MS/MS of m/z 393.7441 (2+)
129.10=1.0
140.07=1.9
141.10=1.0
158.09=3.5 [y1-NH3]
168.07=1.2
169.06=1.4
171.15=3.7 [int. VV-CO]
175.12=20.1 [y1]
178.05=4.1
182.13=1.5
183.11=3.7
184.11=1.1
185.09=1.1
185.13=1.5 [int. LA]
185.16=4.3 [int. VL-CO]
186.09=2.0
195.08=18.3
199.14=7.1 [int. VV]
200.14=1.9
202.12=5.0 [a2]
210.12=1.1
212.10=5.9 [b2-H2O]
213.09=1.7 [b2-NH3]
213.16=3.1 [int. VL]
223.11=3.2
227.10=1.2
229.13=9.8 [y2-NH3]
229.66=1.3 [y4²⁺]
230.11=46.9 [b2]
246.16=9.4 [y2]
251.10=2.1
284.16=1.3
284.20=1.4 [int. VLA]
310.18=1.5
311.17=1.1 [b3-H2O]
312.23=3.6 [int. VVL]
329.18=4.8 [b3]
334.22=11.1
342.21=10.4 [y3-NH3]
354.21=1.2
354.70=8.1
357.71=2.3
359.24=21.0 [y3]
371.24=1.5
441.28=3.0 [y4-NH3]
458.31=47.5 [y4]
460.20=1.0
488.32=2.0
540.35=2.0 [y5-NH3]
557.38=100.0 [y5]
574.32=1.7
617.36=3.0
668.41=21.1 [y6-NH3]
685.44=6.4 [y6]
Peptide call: TQVVLAR 99%
PTMs: none; Calculated monoisotopic mass: 785.4759 Da; Share of listed intensity explained: 81%; Bond coverage: 6 of 6; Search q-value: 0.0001; Source protein: Mg-protoporphyrin IX chelatase (AXG93_93s1460, A0A176WSA2); Organism: Marchantia polymorpha; Precursor neutral mass: 785.474 Da

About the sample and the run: The sample comes from Marchantia polymorpha. Cleavage enzyme: trypsin. Instrument: Orbitrap Exploris 480 (fragmentation by HCD).